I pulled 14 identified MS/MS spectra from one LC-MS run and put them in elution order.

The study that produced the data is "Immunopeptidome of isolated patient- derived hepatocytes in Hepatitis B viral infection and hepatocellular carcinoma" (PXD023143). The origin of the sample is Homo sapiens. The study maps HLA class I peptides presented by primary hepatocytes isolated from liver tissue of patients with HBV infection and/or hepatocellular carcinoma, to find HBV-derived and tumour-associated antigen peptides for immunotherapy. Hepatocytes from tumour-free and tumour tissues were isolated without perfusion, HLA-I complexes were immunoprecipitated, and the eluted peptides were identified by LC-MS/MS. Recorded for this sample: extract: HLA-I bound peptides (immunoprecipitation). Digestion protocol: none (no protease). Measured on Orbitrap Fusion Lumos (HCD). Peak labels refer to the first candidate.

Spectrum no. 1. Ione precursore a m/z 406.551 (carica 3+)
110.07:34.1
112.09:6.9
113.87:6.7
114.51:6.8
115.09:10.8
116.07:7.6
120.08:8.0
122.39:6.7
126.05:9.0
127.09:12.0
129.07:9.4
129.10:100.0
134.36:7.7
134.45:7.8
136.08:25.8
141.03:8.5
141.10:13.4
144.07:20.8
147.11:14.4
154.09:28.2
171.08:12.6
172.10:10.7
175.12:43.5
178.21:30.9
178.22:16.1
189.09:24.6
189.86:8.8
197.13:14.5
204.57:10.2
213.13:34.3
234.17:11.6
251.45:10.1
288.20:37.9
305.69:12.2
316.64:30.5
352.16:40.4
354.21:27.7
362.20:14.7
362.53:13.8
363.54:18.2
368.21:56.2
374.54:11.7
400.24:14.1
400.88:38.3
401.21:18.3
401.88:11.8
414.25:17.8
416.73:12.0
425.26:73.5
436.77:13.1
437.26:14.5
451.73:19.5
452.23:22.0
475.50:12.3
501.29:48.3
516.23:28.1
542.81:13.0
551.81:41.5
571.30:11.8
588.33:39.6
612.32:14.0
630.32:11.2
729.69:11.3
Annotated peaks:
110.07	immonium H
112.09	immonium R-NH3
136.08	immonium Y
175.12	y(1)
189.09	a(2)
213.13	y(3)²⁺
288.20	y(2)
368.21	y(8)³⁺
414.25	ERK internal
425.26	y(3)
436.77	y(6)²⁺
437.26	y(6)²⁺ isotope
501.29	y(7)²⁺
542.81	y(8)-H2O²⁺
551.81	y(8)²⁺
571.30	y(4)-NH3
588.33	y(4)
612.32	b(5)-H2O
630.32	b(5)
Candidate: DTERKYHLR
Confidence: 0.99
Also possible: none close
Share of listed intensity explained: 42%

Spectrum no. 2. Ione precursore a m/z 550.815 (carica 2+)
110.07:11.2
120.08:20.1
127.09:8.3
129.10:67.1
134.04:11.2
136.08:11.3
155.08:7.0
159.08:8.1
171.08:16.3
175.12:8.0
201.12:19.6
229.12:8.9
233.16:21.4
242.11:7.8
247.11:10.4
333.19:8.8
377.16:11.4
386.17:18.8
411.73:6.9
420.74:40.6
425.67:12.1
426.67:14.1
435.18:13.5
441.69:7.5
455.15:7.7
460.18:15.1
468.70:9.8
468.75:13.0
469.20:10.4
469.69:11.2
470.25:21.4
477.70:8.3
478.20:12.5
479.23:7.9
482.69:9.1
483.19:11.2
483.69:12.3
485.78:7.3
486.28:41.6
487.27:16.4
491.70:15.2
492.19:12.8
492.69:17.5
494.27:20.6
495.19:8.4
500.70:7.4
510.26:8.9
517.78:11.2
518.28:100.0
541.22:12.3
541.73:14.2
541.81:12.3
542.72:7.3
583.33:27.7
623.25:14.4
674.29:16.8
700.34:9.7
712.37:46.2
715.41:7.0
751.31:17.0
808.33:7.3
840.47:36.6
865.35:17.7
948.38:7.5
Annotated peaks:
110.07	immonium H
120.08	immonium F
175.12	y(1)
233.16	a(2)
333.19	y(3)
411.73	y(7)-H2O²⁺
420.74	y(7)²⁺
470.25	y(4)
494.27	y(8)²⁺
541.81	precursor-H2O²⁺
583.33	y(5)
712.37	y(6)
840.47	y(7)
Candidate: LFKELHTGR
Confidence: 0.99
Also possible: none close
Share of listed intensity explained: 27%

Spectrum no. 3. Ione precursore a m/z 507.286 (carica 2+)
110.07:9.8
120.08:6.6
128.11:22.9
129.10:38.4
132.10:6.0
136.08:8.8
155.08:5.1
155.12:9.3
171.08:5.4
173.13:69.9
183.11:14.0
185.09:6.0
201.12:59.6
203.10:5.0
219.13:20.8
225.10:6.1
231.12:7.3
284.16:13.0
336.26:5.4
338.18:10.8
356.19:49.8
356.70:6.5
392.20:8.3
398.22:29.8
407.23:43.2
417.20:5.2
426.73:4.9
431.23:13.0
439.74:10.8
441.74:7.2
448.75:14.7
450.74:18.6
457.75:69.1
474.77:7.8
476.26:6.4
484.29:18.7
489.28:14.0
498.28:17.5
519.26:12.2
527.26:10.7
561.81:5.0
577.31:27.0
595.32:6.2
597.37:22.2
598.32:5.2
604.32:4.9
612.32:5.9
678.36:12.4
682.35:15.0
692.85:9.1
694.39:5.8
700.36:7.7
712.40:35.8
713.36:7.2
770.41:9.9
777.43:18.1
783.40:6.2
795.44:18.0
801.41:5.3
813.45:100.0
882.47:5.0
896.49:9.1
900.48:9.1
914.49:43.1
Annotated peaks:
110.07	immonium H
132.10	y(1)
173.13	a(2)
183.11	b(2)-H2O
185.09	TT-H2O internal
201.12	b(2)
203.10	TT internal
219.13	y(2)
225.10	HS internal
284.16	b(3)-H2O
338.18	y(3)-H2O
356.19	y(3)
356.70	y(6)²⁺
398.22	b(7)²⁺
407.23	y(7)²⁺
417.20	b(4)
441.74	b(8)²⁺
448.75	y(8)-H2O²⁺
457.75	y(8)²⁺
484.29	y(4)
498.28	precursor-H2O²⁺
597.37	y(5)
694.39	y(6)-H2O
712.40	y(6)
777.43	b(7)-H2O
795.44	b(7)
813.45	y(7)
882.47	b(8)
896.49	y(8)-H2O
914.49	y(8)
Candidate: VTTDIKHSI
Confidence: 0.99
Also possible: none close
Share of listed intensity explained: 68%

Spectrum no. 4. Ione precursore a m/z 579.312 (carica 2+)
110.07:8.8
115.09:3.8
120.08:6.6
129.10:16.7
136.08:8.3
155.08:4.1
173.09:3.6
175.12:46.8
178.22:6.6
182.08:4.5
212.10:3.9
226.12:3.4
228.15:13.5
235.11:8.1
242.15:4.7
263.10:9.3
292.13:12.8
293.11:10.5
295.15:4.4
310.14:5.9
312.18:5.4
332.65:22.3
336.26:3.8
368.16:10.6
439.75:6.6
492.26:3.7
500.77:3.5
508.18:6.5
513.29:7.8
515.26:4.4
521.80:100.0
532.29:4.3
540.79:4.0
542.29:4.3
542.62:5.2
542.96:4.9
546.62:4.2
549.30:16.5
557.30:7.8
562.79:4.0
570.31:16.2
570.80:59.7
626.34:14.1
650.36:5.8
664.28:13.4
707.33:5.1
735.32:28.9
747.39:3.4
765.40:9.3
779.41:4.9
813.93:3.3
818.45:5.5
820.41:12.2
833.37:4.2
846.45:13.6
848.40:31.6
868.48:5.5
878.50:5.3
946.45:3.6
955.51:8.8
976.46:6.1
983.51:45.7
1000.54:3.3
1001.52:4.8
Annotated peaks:
110.07	immonium H
120.08	immonium F
175.12	y(1)
235.11	a(2)
263.10	b(2)
295.15	y(2)-NH3
312.18	y(2)
439.75	y(7)-NH3²⁺
492.26	b(8)²⁺
513.29	y(8)-NH3²⁺
515.26	b(4)-NH3
521.80	y(8)²⁺
532.29	b(4)
570.31	precursor-H2O²⁺
570.80	precursor-NH3²⁺
626.34	y(5)
818.45	a(7)
846.45	b(7)
878.50	y(7)-NH3
955.51	a(8)
983.51	b(8)
Candidate: DFLRNTVHR
Confidence: 0.99
Also possible: none close
Share of listed intensity explained: 53%

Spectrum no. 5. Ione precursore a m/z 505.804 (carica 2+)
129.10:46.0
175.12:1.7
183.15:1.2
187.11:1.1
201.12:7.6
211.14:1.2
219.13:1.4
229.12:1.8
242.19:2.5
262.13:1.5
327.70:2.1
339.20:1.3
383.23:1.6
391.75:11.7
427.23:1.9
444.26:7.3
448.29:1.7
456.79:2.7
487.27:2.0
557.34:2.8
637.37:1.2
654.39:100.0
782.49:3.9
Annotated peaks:
175.12	y(1)
183.15	PL-CO internal
201.12	a(2)
211.14	PL internal
229.12	b(2)
242.19	LK internal
327.70	y(6)²⁺
339.20	b(3)-H2O
391.75	y(7)²⁺
427.23	y(4)-NH3
444.26	y(4)
448.29	y(8)²⁺
557.34	y(5)
637.37	y(6)-NH3
654.39	y(6)
782.49	y(7)
Candidate: DLKPLPTAR
Confidence: 0.99
Also possible: none close
Share of listed intensity explained: 73%

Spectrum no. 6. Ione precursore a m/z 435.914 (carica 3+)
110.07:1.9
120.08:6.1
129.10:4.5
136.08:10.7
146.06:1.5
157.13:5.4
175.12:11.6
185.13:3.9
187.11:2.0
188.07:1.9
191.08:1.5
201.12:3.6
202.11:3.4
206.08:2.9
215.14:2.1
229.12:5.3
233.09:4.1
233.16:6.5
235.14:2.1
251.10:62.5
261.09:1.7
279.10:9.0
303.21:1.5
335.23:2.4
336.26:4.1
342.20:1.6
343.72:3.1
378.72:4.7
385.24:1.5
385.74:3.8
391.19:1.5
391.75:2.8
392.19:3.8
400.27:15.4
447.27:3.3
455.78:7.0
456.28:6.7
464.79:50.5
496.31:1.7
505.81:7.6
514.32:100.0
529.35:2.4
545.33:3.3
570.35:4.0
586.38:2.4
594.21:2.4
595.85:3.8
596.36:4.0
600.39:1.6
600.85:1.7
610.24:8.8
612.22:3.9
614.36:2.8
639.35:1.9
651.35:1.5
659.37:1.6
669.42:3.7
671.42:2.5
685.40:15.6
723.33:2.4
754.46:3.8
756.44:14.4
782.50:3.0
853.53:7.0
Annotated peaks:
136.08	immonium Y
175.12	y(1)
201.12	VE-CO internal
229.12	VE internal
251.10	a(2)
261.09	b(2)-H2O
279.10	b(2)
303.21	y(2)
342.20	VEL internal
343.72	y(5)²⁺
391.75	y(6)-NH3²⁺
400.27	y(6)²⁺
455.78	y(7)-H2O²⁺
456.28	y(7)-NH3²⁺
464.79	y(7)²⁺
505.81	y(8)-NH3²⁺
514.32	y(8)²⁺
570.35	y(4)-NH3
595.85	y(9)²⁺
596.36	y(9)²⁺ isotope
669.42	y(5)-NH3
782.50	y(6)-NH3
Candidate: DYVELVQRKR
Confidence: 0.99
Also possible: none close
Share of listed intensity explained: 67%

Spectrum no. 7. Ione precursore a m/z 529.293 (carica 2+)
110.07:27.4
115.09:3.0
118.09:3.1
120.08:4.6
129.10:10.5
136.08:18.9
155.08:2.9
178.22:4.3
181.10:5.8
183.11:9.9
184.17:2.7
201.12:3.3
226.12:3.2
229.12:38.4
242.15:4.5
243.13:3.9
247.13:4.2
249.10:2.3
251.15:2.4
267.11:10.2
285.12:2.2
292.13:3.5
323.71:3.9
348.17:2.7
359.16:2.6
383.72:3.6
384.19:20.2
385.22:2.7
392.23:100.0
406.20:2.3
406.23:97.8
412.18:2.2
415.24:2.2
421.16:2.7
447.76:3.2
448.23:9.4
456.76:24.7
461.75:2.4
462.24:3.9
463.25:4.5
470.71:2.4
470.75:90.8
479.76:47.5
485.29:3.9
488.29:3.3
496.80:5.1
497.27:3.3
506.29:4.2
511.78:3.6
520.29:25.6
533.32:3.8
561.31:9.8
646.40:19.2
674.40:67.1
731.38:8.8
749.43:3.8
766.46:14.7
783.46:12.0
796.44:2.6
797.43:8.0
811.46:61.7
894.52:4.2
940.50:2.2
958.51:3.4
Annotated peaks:
110.07	immonium H
118.09	y(1)
136.08	immonium Y
229.12	y(2)-H2O
247.13	y(2)
249.10	HE-H2O internal
251.15	LH internal
267.11	HE internal
292.13	b(2)
384.19	y(3)
406.23	b(6)²⁺
447.76	y(7)²⁺
448.23	b(3)
461.75	b(7)-H2O²⁺
462.24	b(7)-NH3²⁺
470.75	b(7)²⁺
497.27	y(4)
520.29	precursor-H2O²⁺
533.32	a(4)
561.31	b(4)
646.40	a(5)
674.40	b(5)
749.43	y(6)-NH3
766.46	y(6)
783.46	a(6)
811.46	b(6)
894.52	y(7)
940.50	b(7)
Candidate: YQRLLHEV
Confidence: 0.99
Also possible: none close
Share of listed intensity explained: 65%

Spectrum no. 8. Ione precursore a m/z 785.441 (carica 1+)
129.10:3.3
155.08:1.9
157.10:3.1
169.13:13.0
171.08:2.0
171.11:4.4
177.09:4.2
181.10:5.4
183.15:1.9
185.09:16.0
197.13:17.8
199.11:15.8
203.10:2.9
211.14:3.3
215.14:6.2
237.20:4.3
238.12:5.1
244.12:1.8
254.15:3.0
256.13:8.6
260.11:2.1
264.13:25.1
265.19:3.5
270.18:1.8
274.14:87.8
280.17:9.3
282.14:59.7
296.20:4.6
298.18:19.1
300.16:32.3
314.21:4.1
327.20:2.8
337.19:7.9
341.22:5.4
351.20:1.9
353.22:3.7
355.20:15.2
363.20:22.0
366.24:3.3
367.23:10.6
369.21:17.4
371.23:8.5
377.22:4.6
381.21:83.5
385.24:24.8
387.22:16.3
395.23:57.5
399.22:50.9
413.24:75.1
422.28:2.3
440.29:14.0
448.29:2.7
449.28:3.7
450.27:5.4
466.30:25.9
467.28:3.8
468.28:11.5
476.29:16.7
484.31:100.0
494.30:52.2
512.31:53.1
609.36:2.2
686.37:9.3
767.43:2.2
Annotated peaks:
169.13	a(2)
177.09	y(2)
197.13	b(2)
256.13	y(3)-H2O
270.18	a(3)
274.14	y(3)
282.14	PTT-H2O internal
298.18	b(3)
300.16	PTT internal
369.21	y(4)-H2O
371.23	a(4)
381.21	b(4)-H2O
387.22	y(4)
399.22	b(4)
413.24	PTTL internal
484.31	a(5)
494.30	b(5)-H2O
512.31	b(5)
609.36	b(6)
686.37	y(7)
767.43	precursor-H2O
Candidate: VPTTLPSA
Confidence: 0.95
Also possible: none close
Share of listed intensity explained: 66%

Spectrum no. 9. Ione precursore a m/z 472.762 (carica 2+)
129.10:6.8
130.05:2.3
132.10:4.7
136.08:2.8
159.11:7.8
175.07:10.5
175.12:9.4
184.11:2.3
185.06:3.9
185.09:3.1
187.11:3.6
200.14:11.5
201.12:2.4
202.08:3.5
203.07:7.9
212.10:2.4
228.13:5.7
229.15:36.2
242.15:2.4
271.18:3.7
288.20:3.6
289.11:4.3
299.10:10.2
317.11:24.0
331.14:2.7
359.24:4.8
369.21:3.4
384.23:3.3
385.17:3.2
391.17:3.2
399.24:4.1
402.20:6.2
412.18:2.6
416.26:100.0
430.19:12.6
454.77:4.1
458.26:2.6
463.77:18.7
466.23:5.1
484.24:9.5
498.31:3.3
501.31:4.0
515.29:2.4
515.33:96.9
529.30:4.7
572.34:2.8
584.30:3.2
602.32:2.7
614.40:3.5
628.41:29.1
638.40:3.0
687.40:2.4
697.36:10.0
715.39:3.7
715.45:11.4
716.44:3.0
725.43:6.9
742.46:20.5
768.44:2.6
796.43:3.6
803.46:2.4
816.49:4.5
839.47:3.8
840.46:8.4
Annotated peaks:
175.07	a(2)
175.12	y(1)
185.06	b(2)-H2O
200.14	NL-CO internal
202.08	SN internal
203.07	b(2)
228.13	NL internal
242.15	GAL internal
271.18	y(2)-NH3
288.20	y(2)
289.11	a(3)
299.10	b(3)-H2O
317.11	b(3)
359.24	y(3)
399.24	y(4)-NH3
402.20	a(4)
412.18	b(4)-H2O
416.26	y(4)
430.19	b(4)
498.31	y(5)-NH3
515.33	y(5)
628.41	y(6)
725.43	y(7)-NH3
742.46	y(7)
Candidate: DSNLVGALR
Confidence: 0.99
Also possible: none close
Share of listed intensity explained: 65%

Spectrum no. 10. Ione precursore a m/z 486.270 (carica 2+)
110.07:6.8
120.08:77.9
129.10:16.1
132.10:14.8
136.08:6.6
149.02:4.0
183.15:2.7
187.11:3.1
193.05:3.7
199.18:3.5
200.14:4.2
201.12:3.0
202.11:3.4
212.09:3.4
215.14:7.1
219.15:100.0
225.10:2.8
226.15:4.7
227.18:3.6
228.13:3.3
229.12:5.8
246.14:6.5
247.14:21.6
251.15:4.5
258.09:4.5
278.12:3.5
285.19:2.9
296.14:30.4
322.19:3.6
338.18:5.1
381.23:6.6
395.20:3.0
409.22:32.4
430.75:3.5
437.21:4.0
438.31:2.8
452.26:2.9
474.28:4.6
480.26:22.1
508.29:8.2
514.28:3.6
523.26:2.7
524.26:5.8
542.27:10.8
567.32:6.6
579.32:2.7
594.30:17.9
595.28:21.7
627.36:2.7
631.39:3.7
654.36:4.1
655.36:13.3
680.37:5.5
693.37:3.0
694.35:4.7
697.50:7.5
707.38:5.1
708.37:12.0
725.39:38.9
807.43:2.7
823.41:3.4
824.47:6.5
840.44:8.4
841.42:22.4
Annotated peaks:
110.07	immonium H
120.08	immonium F
132.10	y(1)
219.15	a(2)
225.10	SH internal
228.13	y(2)-H2O
229.12	y(2)-NH3
246.14	y(2)
247.14	b(2)
251.15	HI internal
278.12	ASH-H2O internal
296.14	ASH internal
322.19	HIA internal
338.18	SHI internal
395.20	VASH internal
409.22	ASHI internal
514.28	a(5)
524.26	b(5)-H2O
542.27	b(5)
567.32	y(5)
627.36	a(6)
654.36	y(6)
655.36	b(6)
707.38	y(7)-H2O
725.39	y(7)
807.43	y(8)-NH3
823.41	b(8)-NH3
824.47	y(8)
840.44	b(8)
Candidate: FVASHIANI
Confidence: 0.99
Also possible: none close
Share of listed intensity explained: 65%

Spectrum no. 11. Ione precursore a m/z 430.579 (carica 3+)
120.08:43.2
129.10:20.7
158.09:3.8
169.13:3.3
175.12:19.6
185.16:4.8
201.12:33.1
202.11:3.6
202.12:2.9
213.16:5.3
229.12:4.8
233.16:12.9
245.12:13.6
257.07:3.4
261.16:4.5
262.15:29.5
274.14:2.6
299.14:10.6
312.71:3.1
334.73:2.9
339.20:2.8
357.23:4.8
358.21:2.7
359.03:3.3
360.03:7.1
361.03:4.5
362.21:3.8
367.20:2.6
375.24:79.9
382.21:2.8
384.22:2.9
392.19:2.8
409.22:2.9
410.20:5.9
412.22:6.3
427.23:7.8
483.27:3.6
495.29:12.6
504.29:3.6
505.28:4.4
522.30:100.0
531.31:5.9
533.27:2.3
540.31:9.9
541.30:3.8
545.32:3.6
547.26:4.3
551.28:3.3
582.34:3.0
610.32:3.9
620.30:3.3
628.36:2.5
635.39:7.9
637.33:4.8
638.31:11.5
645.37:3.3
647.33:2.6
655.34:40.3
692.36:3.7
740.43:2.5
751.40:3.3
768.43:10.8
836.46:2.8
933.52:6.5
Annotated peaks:
120.08	immonium F
158.09	y(1)-NH3
175.12	y(1)
201.12	a(2)
229.12	b(2)
233.16	IF-CO internal
245.12	y(2)-NH3
261.16	IF internal
262.15	y(2)
299.14	PSN internal
339.20	b(3)-H2O
357.23	y(3)-H2O
358.21	y(3)-NH3
375.24	y(3)
412.22	PSNI internal
427.23	KPSN internal
504.29	y(4)-H2O
505.28	y(4)-NH3
522.30	y(4)
531.31	y(9)²⁺
541.30	b(5)
635.39	y(5)
637.33	b(6)-H2O
638.31	b(6)-NH3
655.34	b(6)
740.43	a(7)
751.40	b(7)-NH3
768.43	b(7)
836.46	y(7)
933.52	y(8)
Candidate: DIKPSNIFISR
Confidence: 0.99
Also possible: none close
Share of listed intensity explained: 76%

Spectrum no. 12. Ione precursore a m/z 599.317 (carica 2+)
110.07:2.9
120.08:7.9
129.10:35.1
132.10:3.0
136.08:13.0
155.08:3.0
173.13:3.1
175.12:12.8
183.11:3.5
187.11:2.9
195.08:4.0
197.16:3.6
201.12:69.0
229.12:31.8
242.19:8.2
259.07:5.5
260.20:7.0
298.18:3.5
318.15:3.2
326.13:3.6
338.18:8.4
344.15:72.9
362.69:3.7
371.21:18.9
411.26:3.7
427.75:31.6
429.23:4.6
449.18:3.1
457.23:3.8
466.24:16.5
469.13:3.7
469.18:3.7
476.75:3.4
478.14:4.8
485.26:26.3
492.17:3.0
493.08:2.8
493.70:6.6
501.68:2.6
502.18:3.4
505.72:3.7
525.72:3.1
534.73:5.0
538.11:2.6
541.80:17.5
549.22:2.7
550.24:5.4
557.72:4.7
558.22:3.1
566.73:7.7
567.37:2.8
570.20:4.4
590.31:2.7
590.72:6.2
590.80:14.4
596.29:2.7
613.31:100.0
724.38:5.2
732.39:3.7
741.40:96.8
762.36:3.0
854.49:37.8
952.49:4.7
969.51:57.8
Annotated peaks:
120.08	immonium F
136.08	immonium Y
175.12	y(1)
201.12	a(2)
229.12	b(2)
242.19	IK internal
326.13	b(3)-H2O
338.18	y(2)
344.15	b(3)
362.69	y(5)-NH3²⁺
371.21	y(5)²⁺
427.75	y(6)²⁺
429.23	a(4)
457.23	b(4)
466.24	y(3)
476.75	y(7)-NH3²⁺
485.26	y(7)²⁺
541.80	y(8)²⁺
590.31	precursor-H2O²⁺
590.80	precursor-NH3²⁺
596.29	y(4)-NH3
613.31	y(4)
724.38	y(5)-NH3
732.39	b(6)
741.40	y(5)
854.49	y(6)
952.49	y(7)-NH3
969.51	y(7)
Candidate: DLDIKFQYR
Confidence: 0.99
Also possible: none close
Share of listed intensity explained: 80%

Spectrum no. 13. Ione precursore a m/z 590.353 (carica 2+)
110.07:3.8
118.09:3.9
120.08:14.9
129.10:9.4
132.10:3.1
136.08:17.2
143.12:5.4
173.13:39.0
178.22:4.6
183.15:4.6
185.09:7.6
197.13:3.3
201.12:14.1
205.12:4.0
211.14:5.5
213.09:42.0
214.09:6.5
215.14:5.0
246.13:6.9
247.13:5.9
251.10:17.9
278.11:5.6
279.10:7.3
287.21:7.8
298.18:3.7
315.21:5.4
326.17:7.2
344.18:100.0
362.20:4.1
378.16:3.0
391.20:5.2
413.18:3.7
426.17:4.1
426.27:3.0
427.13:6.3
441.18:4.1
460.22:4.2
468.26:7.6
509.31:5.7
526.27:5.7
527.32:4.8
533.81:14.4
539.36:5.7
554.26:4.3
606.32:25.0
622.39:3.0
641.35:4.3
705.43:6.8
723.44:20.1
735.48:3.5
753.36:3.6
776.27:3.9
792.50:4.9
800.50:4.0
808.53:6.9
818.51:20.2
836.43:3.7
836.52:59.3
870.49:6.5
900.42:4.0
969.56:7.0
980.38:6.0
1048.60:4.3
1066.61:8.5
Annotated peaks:
132.10	y(1)
183.15	a(2)
211.14	b(2)
247.13	y(2)
298.18	PTV internal
326.17	y(3)-H2O
344.18	y(3)
426.27	PVKT internal
533.81	y(10)²⁺
539.36	b(5)
641.35	y(6)
808.53	a(8)
818.51	b(8)-H2O
836.52	b(8)
870.49	y(8)
969.56	y(9)
1048.60	b(10)
1066.61	y(10)
Candidate: IPVKTPTVPDL
Confidence: 0.99
Also possible: none close
Share of listed intensity explained: 41%

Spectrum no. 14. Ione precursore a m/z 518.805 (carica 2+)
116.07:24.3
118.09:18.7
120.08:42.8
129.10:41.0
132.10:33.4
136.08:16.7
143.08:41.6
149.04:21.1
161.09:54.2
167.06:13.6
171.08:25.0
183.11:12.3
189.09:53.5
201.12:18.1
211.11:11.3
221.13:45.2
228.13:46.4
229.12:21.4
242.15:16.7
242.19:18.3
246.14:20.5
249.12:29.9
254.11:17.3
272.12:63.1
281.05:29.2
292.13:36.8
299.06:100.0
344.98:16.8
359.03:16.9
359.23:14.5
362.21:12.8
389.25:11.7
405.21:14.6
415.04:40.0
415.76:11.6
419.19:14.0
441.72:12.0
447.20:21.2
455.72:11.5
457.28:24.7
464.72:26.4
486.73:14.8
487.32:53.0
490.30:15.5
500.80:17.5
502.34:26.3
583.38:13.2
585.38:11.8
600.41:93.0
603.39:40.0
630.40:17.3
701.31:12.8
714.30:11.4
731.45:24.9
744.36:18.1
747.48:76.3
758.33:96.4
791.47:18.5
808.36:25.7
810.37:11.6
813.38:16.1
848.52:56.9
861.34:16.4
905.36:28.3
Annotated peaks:
118.09	y(1)
120.08	immonium F
161.09	a(2)
171.08	b(2)-H2O
189.09	b(2)
228.13	y(2)-H2O
229.12	y(2)-NH3
246.14	y(2)
272.12	b(3)-H2O
359.23	y(3)
362.21	TFI internal
389.25	FIK internal
415.76	y(7)-H2O²⁺
419.19	b(4)-H2O
487.32	y(4)
490.30	TFIK internal
502.34	FIKI internal
583.38	y(5)-NH3
600.41	y(5)
747.48	y(6)
791.47	b(7)
848.52	y(7)
Candidate: STTFIKIQV
Confidence: 0.99
Also possible: none close
Share of listed intensity explained: 42%